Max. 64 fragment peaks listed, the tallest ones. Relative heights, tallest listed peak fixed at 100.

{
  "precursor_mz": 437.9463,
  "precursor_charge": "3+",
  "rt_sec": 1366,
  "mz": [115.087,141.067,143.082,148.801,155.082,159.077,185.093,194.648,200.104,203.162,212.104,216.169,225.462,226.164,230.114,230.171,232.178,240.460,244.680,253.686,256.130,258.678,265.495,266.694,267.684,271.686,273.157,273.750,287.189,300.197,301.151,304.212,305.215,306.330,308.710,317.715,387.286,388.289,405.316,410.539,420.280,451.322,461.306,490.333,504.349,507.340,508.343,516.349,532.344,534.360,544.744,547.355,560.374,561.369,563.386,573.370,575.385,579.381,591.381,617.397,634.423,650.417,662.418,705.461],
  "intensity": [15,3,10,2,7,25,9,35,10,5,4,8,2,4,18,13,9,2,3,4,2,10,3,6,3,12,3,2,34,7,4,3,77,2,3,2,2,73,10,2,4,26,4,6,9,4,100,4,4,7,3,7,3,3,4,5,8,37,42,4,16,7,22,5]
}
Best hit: K[TMTpro]TGAAAGK[TMTpro] [0.80] / [TMTpro]-KTGAAAGK[TMTpro] [0.05]
The peaks do not settle the modification site.
Protein match: Histone H1.3 (H1-3, P43277)
Taxon: Mus musculus
Assigned peaks (first sequence):
| m/z | ion |
|---|---|
| 451.32 | y1 |
| 226.16 | y1^2+ |
| 508.34 | y2 |
| 579.38 | y3 |
| 650.42 | y4 |
| 534.36 | b2 |
| 267.68 | b2^2+ |
| 591.38 | b3 |
| 662.42 | b4 |
| 490.33 | y2-H2O |
| 561.37 | y3-H2O |
| 516.35 | b2-H2O |
| 258.68 | b2-H2O^2+ |
| 573.37 | b3-H2O |
| 287.19 | b3-H2O^2+ |
| 405.32 | a1 |
| 563.39 | a3 |
| 634.42 | a4 |
| 115.09 | int(AA-CO) |
| 141.07 | int(TG-H2O) |
| 143.08 | int(AA) |
| 159.08 | int(TG) |
| 200.10 | int(GAA) |
| 212.10 | int(TGA-H2O) |
| 230.11 | int(TGA) |
| 301.15 | int(TGAA) |
| 305.22 | cleaved tag |

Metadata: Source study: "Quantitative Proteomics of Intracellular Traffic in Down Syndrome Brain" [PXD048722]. This one is from Mus musculus. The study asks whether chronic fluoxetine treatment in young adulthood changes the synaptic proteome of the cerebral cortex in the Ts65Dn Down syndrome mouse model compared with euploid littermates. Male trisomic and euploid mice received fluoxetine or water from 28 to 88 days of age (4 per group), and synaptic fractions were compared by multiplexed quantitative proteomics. Recorded for this sample: strain: Ts65Dn x B6C3F1 offspring; material: cerebral cortex synaptic fraction; extract: Triton-insoluble synaptic fraction. Protein cleavage by trypsin. What were the spectra measured on? Orbitrap Fusion.